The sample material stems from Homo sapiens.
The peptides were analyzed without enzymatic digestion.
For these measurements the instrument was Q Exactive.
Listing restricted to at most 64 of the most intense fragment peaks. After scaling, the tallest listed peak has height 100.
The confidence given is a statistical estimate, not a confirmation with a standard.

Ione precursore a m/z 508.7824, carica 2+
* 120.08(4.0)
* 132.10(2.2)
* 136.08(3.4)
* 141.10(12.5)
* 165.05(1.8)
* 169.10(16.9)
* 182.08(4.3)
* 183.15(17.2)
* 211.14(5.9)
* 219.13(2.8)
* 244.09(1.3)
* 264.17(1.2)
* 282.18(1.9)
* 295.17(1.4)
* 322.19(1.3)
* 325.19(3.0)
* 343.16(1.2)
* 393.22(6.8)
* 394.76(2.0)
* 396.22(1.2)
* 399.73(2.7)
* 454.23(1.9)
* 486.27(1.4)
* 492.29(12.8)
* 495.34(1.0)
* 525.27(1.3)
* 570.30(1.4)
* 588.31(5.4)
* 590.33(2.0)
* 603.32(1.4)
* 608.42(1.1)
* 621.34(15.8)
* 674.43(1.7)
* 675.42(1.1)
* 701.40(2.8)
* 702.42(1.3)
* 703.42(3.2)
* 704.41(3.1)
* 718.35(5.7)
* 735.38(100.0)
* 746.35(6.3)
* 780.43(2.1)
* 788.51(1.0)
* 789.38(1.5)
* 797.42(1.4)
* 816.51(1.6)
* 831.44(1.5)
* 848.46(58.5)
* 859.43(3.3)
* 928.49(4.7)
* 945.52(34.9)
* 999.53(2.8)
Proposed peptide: APINEVARF, probability 0.99
Modified residues: none
Molecular formula: C46H73N13O13
Theoretical neutral mass: 1015.5451 Da
Precursor error: +5.1 ppm
Protein match: GTPase-activating protein and VPS9 domain-containing protein 1 (GAPVD1, Q14C86)
Position in protein: 331-339
Measured neutral mass: 1015.550 Da
Order not shown by the fragments: R8-F9
Ions assigned:
322.19 → y2
393.22 → y3
492.29 → y4
621.34 → y5
735.38 → y6
848.46 → y7
945.52 → y8
169.10 → b2
282.18 → b3
396.22 → b4
525.27 → b5
603.32 → y5-H2O
718.35 → y6-NH3
831.44 → y7-NH3
928.49 → y8-NH3
264.17 → b3-H2O
141.10 → a2
183.15 → int. PI-CO
211.14 → int. PI
244.09 → int. NE
325.19 → int. PIN
343.16 → int. NEV
454.23 → int. PINE